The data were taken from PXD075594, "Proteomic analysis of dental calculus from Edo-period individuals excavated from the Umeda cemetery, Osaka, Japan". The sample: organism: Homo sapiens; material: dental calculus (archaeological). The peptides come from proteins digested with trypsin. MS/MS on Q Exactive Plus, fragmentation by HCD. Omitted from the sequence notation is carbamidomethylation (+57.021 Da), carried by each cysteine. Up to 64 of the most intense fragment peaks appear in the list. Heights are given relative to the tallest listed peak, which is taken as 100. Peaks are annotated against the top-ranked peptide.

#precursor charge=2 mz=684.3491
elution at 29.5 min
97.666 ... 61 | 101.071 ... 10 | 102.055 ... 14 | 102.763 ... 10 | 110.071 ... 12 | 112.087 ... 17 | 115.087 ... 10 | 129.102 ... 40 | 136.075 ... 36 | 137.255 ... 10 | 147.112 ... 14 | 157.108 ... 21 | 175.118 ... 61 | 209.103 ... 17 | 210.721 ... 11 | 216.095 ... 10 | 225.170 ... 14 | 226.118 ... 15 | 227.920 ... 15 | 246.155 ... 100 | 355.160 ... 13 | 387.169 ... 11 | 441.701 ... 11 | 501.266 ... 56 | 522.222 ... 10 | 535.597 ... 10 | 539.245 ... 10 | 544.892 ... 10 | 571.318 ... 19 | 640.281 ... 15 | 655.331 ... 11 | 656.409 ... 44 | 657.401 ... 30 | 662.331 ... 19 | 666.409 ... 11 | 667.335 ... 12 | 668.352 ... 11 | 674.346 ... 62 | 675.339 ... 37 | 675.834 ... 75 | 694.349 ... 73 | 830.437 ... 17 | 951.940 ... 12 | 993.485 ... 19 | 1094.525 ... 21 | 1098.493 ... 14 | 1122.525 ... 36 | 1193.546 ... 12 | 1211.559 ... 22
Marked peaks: 175.118 [y(1) +R], 246.155 [y(2) +A], 694.349 [y(6)], 1098.493 [y(10)], 674.346 [b(6)], 830.437 [b(8) +GV], 993.485 [b(9) +Y], 1122.525 [b(10) +E], 157.108 [y(1)-18], 675.339 [precursor-18^2+], 675.834 [precursor-17^2+], 102.055 [Imm-E], 112.087 [Imm-R-17], 136.075 [Imm-Y]
Possible peptides:
* RITTSDGVYEAR: 99%
Molecular formula: C57H94N18O21
Precursor mass error: -0.3 ppm
Share of listed intensity explained: 49%
Cleavages seen: 6 of 11
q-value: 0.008
Observed mass: 1366.684 Da